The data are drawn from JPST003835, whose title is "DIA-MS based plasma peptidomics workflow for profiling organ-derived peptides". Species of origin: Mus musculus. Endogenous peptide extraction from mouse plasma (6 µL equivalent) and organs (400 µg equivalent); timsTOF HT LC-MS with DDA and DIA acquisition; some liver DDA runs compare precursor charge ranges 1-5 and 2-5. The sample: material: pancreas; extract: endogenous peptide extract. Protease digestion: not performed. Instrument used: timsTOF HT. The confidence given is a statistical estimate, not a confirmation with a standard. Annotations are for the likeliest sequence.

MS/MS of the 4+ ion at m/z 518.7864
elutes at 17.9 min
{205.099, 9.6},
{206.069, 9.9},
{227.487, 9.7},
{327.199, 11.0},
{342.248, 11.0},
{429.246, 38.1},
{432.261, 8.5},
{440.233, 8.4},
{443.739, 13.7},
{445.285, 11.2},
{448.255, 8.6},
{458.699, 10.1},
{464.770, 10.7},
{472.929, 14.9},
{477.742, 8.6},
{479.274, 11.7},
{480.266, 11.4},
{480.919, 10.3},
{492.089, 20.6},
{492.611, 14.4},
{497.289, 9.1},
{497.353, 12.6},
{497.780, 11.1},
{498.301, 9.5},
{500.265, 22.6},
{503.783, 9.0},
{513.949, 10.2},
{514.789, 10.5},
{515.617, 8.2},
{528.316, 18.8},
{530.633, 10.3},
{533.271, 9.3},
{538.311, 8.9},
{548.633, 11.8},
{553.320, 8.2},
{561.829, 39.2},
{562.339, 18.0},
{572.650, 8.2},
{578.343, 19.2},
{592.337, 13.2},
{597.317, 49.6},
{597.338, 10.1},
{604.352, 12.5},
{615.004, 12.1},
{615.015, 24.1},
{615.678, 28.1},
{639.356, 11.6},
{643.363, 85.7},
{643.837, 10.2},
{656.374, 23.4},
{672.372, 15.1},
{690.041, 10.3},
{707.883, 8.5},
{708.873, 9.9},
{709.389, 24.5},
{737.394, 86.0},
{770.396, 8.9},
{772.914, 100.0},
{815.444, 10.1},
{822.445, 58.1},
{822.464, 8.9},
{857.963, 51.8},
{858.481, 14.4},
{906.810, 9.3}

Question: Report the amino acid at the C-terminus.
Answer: The residue is methionine (M).

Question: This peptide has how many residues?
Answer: A total of 19 residues.

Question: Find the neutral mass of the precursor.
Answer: With 1.00728 as the proton mass, (m/z − 1.00728) × 4 = 2071.116 Da.

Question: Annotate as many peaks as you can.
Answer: 500.265 y4 | 597.317 y5 | 497.780 y8^2 | 561.829 y9^2 | 643.363 y10^2 | 708.873 y11^2 | 472.929 y11^3 | 737.394 y12^2 | 772.914 y13^2 | 515.617 y13^3 | 822.445 y14^2 | 548.633 y14^3 | 857.963 y15^2 | 615.015 y16^3 | 429.246 b5 | 528.316 b6 | 656.374 b8 | 492.611 b14^3 | 553.320 y9-NH3^2 | 639.356 b8-NH3 | 770.396 b9-NH3

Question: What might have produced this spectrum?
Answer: SAAKAVAGMYKQRLPPRPM (confident)

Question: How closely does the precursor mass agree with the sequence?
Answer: Against the calculated m/z of 518.7869, the error is -0.9 ppm.